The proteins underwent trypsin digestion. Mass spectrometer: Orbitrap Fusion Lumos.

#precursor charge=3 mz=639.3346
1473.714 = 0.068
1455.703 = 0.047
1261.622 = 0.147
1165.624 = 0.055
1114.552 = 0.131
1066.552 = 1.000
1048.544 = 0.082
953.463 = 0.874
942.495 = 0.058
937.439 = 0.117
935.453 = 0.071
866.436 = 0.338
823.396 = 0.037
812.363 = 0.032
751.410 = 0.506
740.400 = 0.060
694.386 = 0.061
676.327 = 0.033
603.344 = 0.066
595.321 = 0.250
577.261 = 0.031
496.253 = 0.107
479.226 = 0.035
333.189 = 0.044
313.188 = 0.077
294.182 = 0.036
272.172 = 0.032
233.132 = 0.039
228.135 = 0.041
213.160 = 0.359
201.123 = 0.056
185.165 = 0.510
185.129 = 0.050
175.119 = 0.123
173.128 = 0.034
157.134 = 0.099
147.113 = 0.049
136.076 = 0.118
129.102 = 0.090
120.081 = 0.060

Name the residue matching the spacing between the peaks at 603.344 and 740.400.
The gap amounts to 137.056; the matching residue is histidine (H) at residue mass 137.059.

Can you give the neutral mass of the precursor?
1914.982 Da, obtained as 3 × (m/z − 1.00728).

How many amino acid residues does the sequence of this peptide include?
Residues: 17.

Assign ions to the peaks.
y1: 175.119
y5: 603.344
y6: 740.400
y8: 942.495
y10: 1114.552
y11: 1261.622
y15++: 866.436
b2: 185.129
b3: 313.188
y13-NH3: 1473.714
a2: 157.134
F immonium: 120.081

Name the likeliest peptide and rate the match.
LAQIQTFGDTTHTLVDR (prob. 99%)
Likely co-fragmented peptide: LVLSDGVVYASR, charge 2, m/z 639.86; its peaks: b2 213.160, y3 333.189, y4 496.253, y5 595.321, y6 694.386, y7 751.410, y9 953.463, y10 1066.552, y11 1165.624